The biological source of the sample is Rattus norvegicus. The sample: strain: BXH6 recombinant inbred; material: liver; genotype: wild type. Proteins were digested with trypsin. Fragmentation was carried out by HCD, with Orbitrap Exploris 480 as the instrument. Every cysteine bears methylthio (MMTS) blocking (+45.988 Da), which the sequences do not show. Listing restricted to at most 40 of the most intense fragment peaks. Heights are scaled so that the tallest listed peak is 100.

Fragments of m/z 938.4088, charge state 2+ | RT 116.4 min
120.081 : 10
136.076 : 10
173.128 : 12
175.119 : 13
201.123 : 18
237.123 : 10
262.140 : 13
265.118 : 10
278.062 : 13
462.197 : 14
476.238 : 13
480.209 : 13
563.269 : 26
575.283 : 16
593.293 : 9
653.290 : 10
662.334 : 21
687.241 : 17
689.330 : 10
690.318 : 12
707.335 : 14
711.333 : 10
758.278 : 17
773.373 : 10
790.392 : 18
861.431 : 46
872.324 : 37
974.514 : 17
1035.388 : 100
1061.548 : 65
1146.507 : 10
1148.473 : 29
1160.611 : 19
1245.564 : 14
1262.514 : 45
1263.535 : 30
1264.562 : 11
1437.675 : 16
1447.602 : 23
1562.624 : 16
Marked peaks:
y1+	175.119
y5+	687.241
y6+	758.278
y7+	872.324
y8+	1035.388
y9+	1148.473
y10+	1262.514
y12+	1447.602
y13+	1562.624
b2+	201.123
b7-NH3+	711.333
a2+	173.128
Imm-Y	136.076
Peptide call: LSLDGQNIYNACCTLR
Conf.: probable
Modifications: only the fixed ones; Elemental formula: C76H126N22O25S4; Calculated monoisotopic mass: 1874.8147 Da; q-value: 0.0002; Protein: Polypyrimidine tract-binding protein 1 (Ptbp1, Q00438); Neutral mass: 1874.803 Da